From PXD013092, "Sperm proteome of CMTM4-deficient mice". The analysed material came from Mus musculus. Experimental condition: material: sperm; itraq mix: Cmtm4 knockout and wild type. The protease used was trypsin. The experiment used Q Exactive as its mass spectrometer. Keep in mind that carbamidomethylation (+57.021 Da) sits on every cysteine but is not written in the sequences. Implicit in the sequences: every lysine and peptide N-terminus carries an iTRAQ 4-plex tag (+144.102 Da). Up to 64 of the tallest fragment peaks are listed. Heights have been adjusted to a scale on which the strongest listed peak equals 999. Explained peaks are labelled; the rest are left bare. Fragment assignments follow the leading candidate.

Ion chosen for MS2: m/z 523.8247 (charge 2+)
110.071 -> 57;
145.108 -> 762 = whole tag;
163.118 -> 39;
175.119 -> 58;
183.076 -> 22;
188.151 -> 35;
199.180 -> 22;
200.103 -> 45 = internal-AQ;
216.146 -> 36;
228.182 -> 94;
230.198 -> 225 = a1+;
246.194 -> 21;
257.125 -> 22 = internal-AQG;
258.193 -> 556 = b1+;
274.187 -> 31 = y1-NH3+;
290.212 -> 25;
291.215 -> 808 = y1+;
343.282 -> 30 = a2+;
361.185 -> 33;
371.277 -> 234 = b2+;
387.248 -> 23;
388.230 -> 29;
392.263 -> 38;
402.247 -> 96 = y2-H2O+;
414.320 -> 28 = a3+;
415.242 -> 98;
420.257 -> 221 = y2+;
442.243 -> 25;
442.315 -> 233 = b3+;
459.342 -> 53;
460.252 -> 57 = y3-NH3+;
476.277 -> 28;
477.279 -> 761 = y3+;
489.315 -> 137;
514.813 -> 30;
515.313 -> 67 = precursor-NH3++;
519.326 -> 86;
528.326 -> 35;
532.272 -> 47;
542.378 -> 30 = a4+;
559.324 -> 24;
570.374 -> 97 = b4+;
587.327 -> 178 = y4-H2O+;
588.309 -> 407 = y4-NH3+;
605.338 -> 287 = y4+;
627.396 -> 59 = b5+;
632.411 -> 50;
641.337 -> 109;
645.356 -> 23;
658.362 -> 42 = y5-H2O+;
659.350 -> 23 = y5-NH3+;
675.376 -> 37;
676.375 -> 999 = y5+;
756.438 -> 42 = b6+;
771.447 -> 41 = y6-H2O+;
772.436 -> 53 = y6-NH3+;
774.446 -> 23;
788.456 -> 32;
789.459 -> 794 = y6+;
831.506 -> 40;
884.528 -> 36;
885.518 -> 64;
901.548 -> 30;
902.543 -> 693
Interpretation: IIAQGEK (0.99)
PTMs: only the fixed ones | Chemical formula: C41[13C]6H83N11[15N]2O13 | Precursor mass error: -2.6 ppm | Share of listed intensity explained: 76% | Backbone bonds with an ion: 6 of 6 | Residues the ladder does not order: none